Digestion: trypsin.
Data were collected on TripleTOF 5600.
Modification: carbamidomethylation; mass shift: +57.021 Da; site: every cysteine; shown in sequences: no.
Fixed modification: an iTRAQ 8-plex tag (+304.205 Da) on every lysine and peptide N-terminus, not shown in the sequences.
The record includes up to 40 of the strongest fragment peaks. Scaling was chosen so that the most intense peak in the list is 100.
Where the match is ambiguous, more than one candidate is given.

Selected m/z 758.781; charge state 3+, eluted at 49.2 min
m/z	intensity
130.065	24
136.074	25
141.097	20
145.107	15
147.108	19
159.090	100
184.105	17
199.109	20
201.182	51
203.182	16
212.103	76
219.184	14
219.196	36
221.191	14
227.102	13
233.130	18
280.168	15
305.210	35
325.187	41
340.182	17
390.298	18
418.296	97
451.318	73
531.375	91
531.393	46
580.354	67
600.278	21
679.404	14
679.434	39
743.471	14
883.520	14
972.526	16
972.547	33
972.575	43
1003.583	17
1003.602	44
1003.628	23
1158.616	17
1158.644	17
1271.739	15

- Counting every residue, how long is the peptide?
  15 residues in total.

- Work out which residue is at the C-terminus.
  Lysine, K.

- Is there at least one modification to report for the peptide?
  Yes, record deamidation on N4.

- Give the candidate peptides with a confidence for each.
  ILPN(deam)GTAWIPNLVEK, strong

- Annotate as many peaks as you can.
  159.090 immonium W; 418.296 b1; 531.375 b2; 212.103 int(PN); 451.318 y1; 580.354 y2; 1003.602 y6; 972.575 b7; 325.187 int(IPN); 679.434 y3; 305.210 cleaved tag; 390.298 a1; 1158.644 b8; 1271.739 b9; 883.520 b6-H2O; 743.471 b4

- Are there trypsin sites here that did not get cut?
  There are none.

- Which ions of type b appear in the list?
  b1, b2, b4, b7, b8 and b9.

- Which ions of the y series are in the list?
  y1, y2, y3 and y6.